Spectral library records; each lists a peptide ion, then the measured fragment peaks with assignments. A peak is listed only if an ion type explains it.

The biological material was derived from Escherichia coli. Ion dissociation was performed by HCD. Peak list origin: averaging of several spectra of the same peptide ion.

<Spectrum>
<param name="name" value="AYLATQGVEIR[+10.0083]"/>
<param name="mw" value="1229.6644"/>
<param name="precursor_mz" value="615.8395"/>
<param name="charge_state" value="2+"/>
<mass_to_charge>101.071 102.055 129.102 136.075 155.081 157.097 167.116 173.092 185.127 186.087 207.112 212.102 229.117 230.113 235.107 249.158 277.154 286.138 287.134 298.210 348.191 358.170 427.253 583.341 694.370 711.399 812.447 865.470 883.484 996.567</mass_to_charge>
<intensity>104 41 182 999 40 70 31 31 368 42 859 38 32 95 453 62 37 84 37 353 115 51 58 317 73 104 276 68 413 192</intensity>
<assignment>"Q immonium" "E immonium" "int(GV-CO)" "Y immonium" "int(AT-H2O)" "int(GV)" "y1-H2O+" "int(AT)" "y1+" "int(QG)" "a2+" "int(TQ-H2O)" "int(VE)" "int(TQ)" "b2+" "int(YL-CO)" "int(YL)" "int(GVE)" "int(TQG)" "y2+" "b3+" "int(ATQG)" "y3+" "y5+" "y6-NH3+" "y6+" "y7+" "y8-H2O+" "y8+" "y9+"</assignment>
</Spectrum>
Assignment confidence: near certain